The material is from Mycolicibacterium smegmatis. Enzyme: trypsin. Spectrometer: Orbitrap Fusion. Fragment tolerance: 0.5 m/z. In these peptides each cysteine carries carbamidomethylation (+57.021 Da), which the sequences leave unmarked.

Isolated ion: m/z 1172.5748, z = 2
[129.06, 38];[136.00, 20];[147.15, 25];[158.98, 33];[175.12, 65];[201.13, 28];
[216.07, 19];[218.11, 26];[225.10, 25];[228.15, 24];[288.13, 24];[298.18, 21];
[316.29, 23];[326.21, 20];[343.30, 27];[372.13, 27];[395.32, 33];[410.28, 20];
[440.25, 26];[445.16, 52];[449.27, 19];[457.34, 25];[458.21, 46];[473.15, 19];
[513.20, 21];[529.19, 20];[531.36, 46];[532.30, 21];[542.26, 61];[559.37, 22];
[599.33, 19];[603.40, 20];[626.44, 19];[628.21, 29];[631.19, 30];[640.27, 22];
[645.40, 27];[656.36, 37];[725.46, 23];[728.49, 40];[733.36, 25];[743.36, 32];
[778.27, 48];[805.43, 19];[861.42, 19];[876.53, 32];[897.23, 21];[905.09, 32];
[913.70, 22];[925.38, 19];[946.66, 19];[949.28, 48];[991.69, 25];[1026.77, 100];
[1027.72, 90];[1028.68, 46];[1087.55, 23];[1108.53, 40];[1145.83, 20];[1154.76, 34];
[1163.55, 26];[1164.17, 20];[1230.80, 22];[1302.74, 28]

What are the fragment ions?
y1 (175.12), y2 (288.13), b4 (372.13), b6 (656.36), b7-18 (725.46), b7 (743.36), y7 (805.43), y8 (876.53), y17^2 (913.70), y20^2 (1087.55), precursor-18^2 (1163.55), y12 (1302.74)

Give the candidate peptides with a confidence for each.
  GISNFHSPSDVIVDASMPAMIR (prob. 99%)